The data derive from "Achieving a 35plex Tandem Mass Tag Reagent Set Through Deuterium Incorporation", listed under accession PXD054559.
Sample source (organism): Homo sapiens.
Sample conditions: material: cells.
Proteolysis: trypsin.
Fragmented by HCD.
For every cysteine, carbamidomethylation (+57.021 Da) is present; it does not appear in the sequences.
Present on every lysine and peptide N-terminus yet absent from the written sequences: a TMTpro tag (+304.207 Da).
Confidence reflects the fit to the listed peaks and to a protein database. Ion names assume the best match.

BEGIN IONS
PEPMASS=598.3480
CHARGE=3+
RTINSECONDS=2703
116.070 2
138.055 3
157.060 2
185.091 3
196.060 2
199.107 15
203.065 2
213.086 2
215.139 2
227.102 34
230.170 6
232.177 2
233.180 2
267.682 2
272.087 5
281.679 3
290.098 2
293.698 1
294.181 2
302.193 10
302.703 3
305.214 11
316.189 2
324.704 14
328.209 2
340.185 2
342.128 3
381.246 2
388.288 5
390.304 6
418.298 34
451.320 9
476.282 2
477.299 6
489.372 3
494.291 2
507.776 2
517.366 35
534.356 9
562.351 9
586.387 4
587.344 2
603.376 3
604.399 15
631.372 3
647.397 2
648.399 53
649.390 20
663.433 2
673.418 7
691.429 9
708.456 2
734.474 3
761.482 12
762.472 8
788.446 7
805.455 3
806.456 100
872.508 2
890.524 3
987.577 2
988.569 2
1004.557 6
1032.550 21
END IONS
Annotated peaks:
- 806.46: b5
- 648.40: y3
- 517.37: b2
- 227.10: internal PE
- 418.30: b1
- 1032.55: b7
- 199.11: internal PE-CO
- 604.40: b3
- 324.70: y3^2+
- 761.48: y4
- 305.21: tag ion
- 691.43: b4
- 451.32: y1
- 534.36: y2
- 673.42: b4-H2O
- 788.45: b5-H2O
- 390.30: a1
- 1004.56: a7
- 272.09: internal SSD-H2O
- 586.39: b3-H2O
- 631.37: y3-NH3
- 342.13: internal DPE
- 489.37: a2
- 890.52: y5
- 185.09: internal DP-CO
- 494.29: y6^2+
- 340.19: internal PEI
- 290.10: internal SSD
- 267.68: y2^2+
- 663.43: a4
- 213.09: internal DP
- 203.07: internal SD
- 872.51: y5-H2O
- 987.58: y6
- 381.25: y4^2+
- 316.19: y3-NH3^2+
Best match: LVSSDPEINT(-h2o)K
ID confidence: 90%
Close rivals: none
Chemical formula: C67[13C]14H135N15[15N]4O25 | Monoisotopic mass: 1792.0228 Da | Error: -0.3 ppm | Backbone bonds with an ion: 10 of 10 | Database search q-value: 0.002 | Species: Homo sapiens